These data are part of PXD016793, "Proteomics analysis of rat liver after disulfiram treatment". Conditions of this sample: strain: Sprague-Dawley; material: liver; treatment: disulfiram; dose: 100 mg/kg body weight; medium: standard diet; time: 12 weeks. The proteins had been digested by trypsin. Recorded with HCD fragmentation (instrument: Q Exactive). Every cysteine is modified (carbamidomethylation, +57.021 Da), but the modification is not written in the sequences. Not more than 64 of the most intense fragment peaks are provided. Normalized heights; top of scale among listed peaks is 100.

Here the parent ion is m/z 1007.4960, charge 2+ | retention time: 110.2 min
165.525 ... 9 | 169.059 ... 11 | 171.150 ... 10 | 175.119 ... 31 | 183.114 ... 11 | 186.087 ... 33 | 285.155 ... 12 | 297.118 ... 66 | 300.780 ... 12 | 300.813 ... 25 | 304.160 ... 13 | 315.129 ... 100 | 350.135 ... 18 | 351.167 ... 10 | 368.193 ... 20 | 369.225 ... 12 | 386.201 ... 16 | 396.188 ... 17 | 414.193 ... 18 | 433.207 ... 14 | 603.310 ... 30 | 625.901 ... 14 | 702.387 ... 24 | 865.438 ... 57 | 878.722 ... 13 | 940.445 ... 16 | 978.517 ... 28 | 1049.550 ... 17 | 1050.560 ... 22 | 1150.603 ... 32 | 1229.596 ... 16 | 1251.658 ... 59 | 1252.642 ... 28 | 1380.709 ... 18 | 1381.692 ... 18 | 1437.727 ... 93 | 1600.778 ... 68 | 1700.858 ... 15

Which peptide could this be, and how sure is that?
EGQVYGETTAIYVAVEER (0.99)

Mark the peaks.
169.059 b2-H2O
175.119 y1
186.087 int(GQ)
285.155 int(GQV)
297.118 b3-H2O
304.160 y2
315.129 b3
350.135 int(YGE)
386.201 a4
396.188 b4-H2O
414.193 b4
433.207 y3
603.310 y5
702.387 y6
865.438 y7
978.517 y8
1049.550 y9
1050.560 y9 isotope
1150.603 y10
1251.658 y11
1380.709 y12
1437.727 y13
1600.778 y14